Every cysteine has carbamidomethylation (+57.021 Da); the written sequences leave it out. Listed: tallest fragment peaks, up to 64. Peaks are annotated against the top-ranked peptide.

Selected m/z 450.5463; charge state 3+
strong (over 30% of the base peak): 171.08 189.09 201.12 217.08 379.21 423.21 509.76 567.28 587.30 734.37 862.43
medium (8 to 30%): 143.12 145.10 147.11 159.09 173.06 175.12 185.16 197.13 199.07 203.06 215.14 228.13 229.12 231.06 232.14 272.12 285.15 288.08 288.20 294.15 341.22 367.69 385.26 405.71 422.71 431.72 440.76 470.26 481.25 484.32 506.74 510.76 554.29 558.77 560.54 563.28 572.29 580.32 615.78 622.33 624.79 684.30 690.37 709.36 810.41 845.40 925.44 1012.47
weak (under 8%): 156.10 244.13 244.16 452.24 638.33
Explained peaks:
- 175.12: y1
- 232.14: y2
- 379.21: y3
- 587.30: y5
- 294.15: y5²⁺
- 734.37: y6
- 367.69: y6²⁺
- 862.43: y7
- 431.72: y7²⁺
- 481.25: y8²⁺
- 509.76: y9²⁺
- 567.28: y10²⁺
- 624.79: y11²⁺
- 217.08: b2
- 845.40: y7-NH3
- 423.21: y7-NH3²⁺
- 558.77: y10-NH3²⁺
- 615.78: y11-H2O²⁺
- 199.07: b2-H2O
- 189.09: a2
- 173.06: internal-DG
- 203.06: internal-DD-CO
- 228.13: internal-VQ
- 231.06: internal-DD
- 272.12: internal-DGV
- 285.15: internal-GVQ
- 288.08: internal-DDG
Sequence: TDDGVQFHAFGR (0.99)
Modified residues: none | Calculated monoisotopic mass: 1348.6160 Da | Precursor mass error: +0.8 ppm | Bond coverage: 10 of 11 | Source protein: 116 kDa U5 small nuclear ribonucleoprotein component (EFTUD2, Q15029) | Residues: 484-495 | Neutral mass: 1348.617 Da | Residues the ladder does not order: H8-A9

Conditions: Source species: Homo sapiens. Precursor fragmentation: HCD.